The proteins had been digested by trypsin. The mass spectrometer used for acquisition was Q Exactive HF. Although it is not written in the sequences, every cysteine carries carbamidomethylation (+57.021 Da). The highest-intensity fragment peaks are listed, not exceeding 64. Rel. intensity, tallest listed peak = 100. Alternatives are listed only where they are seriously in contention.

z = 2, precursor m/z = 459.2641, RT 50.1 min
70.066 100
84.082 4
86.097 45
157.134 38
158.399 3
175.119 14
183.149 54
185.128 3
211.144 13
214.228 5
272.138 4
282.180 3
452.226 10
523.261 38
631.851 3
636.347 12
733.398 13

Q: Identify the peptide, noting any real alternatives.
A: ALPLAYNR
Chance of being right: 0.99

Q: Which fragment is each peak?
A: 70.066 (imm. P), 183.149 (int(LP-CO)), 86.097 (imm. L/I), 523.261 (y4), 157.134 (a2), 175.119 (y1), 211.144 (int(LP)), 733.398 (y6), 636.347 (y5), 452.226 (y3), 272.138 (y2-NH3), 185.128 (b2), 282.180 (b3)

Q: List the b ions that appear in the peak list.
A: b2 and b3.

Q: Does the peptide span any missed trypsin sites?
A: No.